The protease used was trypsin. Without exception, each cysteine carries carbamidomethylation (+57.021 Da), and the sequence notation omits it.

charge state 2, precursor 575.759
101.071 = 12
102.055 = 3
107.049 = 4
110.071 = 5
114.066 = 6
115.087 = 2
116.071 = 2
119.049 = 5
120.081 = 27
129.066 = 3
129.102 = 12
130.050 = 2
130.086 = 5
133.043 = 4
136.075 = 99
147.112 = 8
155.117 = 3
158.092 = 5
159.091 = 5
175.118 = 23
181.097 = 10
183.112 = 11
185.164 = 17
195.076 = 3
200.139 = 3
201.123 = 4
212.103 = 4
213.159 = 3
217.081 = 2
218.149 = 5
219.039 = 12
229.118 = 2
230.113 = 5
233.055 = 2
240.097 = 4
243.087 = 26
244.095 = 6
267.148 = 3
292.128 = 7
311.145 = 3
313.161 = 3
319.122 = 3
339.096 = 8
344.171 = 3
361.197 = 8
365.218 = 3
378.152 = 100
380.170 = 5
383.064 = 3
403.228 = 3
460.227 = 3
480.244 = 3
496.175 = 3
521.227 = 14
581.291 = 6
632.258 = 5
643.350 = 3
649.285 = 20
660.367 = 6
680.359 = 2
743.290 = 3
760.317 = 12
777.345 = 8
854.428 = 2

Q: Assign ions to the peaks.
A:
y1	175.12
y2	361.20
y3	521.23
y4	649.29
y5	777.35
y1-17	158.09
y2-17	344.17
y4-17	632.26
y5-17	760.32
a2	183.11
imm(Q)	101.07
imm(C(cam))	133.04
imm(Y)	136.08
imm(W)	159.09

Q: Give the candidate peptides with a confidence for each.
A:
1) (pyro)-QVYQQCWR [near certain]

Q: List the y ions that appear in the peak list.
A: y1, y2, y3, y4 and y5.

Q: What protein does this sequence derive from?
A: CD59 glycoprotein (Cd59, P27274), residues 56 to 63 (other genes whose proteins hold it: 1).

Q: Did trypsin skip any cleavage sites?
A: No, none.

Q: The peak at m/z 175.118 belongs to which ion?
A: The peak at m/z 175.118 belongs to y1, i.e. the last residue (R), charge 1+.